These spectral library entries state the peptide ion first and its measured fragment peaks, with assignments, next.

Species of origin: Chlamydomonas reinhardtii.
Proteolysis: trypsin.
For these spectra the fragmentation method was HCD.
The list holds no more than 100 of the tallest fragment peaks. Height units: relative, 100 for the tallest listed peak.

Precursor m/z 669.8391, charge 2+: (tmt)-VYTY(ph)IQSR
110.071 8
112.087 12 R-NH3 immonium
112.090 2
115.086 7
116.070 2
136.075 10 Y immonium
141.101 2
158.092 16 y1-NH3
169.096 2
173.148 7
175.118 44 y1
175.155 5
176.158 6
186.087 2
186.152 2
188.158 7
214.081 2
216.041 14 Y(ph) immonium
227.113 3
230.169 99 cleaved tag
244.139 4 y2-H2O
245.123 7 y2-NH3
248.179 8
262.150 17 y2
294.143 2
301.242 33 a1
329.125 2
329.237 34 b1
341.181 2
343.253 2
345.083 2 int. TY(ph)
355.171 7
356.155 5
372.197 2 y3-H2O
373.182 6 y3-NH3
376.273 5
390.207 7 y3
458.166 2 int. TY(ph)I
464.305 3 a2
473.325 2
486.263 2 y4-NH3
490.135 7 int. YTY(ph)-H2O
492.299 16 b2
503.295 8 y4
508.145 8 int. YTY(ph)
514.318 2
546.343 2
561.353 2
565.352 2 a3
575.337 13 b3-H2O
593.235 2
593.347 22 b3
607.839 2
611.858 5
620.845 17 prec-H3PO4++
620.892 2
621.229 2 int. YTY(ph)I
629.850 100
651.823 2
652.314 3
660.828 12 prec-H2O++
661.321 2 prec-NH3++
687.351 2
746.318 2 y5
756.408 10
767.399 5
808.383 2 a4
818.364 18 b4-H2O
829.355 2 y6-H2O
836.374 25 b4
847.365 8 y6
869.491 7
912.455 2
921.464 9 a5
930.464 11
949.459 12 b5
952.739 2
992.419 5 y7-H2O
997.553 2
1010.428 35 y7
1020.405 2
1029.532 2
1059.516 2
1077.514 6 b6
1082.551 2
1083.557 3
1086.563 5
1100.567 5
1101.566 13
1103.578 8
1104.570 10
1109.495 11
1146.510 3
1148.515 2
1163.508 6
1164.517 12
1166.519 10
1180.531 7
1181.529 14
1183.542 13
How sure: 99%

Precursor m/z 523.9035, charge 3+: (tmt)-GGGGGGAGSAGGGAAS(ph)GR
112.087 15 R-NH3 immonium
114.102 2
114.614 2
115.086 11 int. AA-CO
117.066 3 int. GS-CO
117.741 2
141.066 2
143.081 2 int. AA
145.060 3 int. GS
157.108 4 y1-H2O
158.092 10 y1-NH3
158.572 2
170.092 8
172.071 3 int. GGG
175.119 36 y1
185.103 21
198.087 13
211.717 2
230.170 9 cleaved tag
232.140 10 y2
248.180 4
258.142 14
265.129 2
269.124 4
271.110 2 y5++
272.171 2
284.135 2
286.652 13
312.129 2
322.171 11
329.192 2
355.171 4
359.025 2
371.195 4
372.198 19 y4-H3PO4
372.309 2
376.188 4
385.191 2
388.728 2
389.294 2
396.232 2
396.726 4
397.708 3
406.714 4
421.255 2
431.258 2
443.233 19 y5-H3PO4
443.272 3
444.762 5
453.766 84
458.254 4 b4
464.262 4
465.773 4
466.264 22
473.246 2
474.776 44
475.232 3
483.783 5
487.281 4 a5
491.595 2
500.257 15 y6-H3PO4
512.292 3
515.277 18 b5
544.302 10 a6
557.276 28 y7-H3PO4
571.296 3
572.298 100 b6
584.287 3
614.299 83 y8-H3PO4
615.344 14 a7
632.308 8
643.334 29 b7
645.650 2
653.371 4
685.336 16 y9-H3PO4
700.356 30 b8
712.277 4 y8
722.430 9
732.414 8
747.424 3
759.391 5 a9
769.377 19 b9-H2O
787.391 9 b9
792.449 2
811.373 2
829.393 3 y11-H3PO4
950.726 3
950.832 3
950.929 3
1067.686 2
1116.789 2
How sure: 99%

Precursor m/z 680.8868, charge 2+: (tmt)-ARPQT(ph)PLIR
110.071 2
112.086 6 R-NH3 immonium
115.086 4
116.070 1
136.075 1
154.572 1
157.108 2 y1-H2O
158.092 3 y1-NH3
167.055 1
175.118 27 y1
175.155 1
176.159 1
183.149 2 int. PL-CO
211.143 2 int. PL
225.042 2
230.169 14 cleaved tag
239.093 5
243.984 1
248.179 11
259.512 1
271.175 2 y2-NH3
288.201 2 y2
299.060 2
301.206 2 b1
376.273 2
383.209 1
383.230 8 b5-H3PO4++
400.400 1
415.285 8
440.278 3 b2-NH3
450.164 1
457.306 7 b2
474.300 1
481.311 2 y4-NH3
488.298 1 b7-H3PO4++
497.303 6
498.337 33 y4
553.845 7
581.374 1 y5-H3PO4
601.878 8
610.883 13
614.374 2
617.897 1
622.891 6
623.381 41
626.793 1
631.841 3
631.895 100 prec-H3PO4++
632.387 19
640.900 53
660.100 1
665.389 2 b4-NH3
730.342 1
737.455 2
748.426 7
765.452 33 b5-H3PO4
806.484 10 y7-H3PO4
824.497 2
904.470 1
954.058 1
954.176 1
954.267 1
965.607 1
993.594 1
1060.680 7
1062.627 1
1088.659 5
1089.643 1
1106.673 5
1108.667 1
1123.714 8
1133.652 2
1200.965 1
How sure: 99%

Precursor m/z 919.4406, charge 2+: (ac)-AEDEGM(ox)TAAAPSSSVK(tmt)
110.071 5
112.086 6
114.055 9 b1
123.080 6
149.368 4
154.121 4
187.070 5 int. EG
187.107 5 int. SV
208.405 4
224.101 4
230.169 34 cleaved tag
243.096 7 b2
243.842 4
244.176 4
245.076 28 int. ED
248.180 5
248.368 5
249.088 7 int. M(ox)T
283.013 4
288.100 6
302.097 24 int. DEG
338.098 5
356.107 5 int. EDE-H2O
358.123 11 b3
374.117 7 int. EDE
376.274 51 y1
401.287 5
475.342 10 y2
487.164 19 b4
491.372 5
508.162 6
526.178 12 b5-H2O
544.184 32 b5
562.376 9 y3
595.193 5
600.894 5
603.027 6
631.654 5
649.407 8 y4
661.207 6
691.221 6 b6
696.693 6
737.441 7
782.217 5
833.490 100 y6
845.279 6
904.527 30 y7
952.282 7
952.367 7
975.565 7 y8
976.568 23
1047.606 7
1601.157 5
How sure: 99%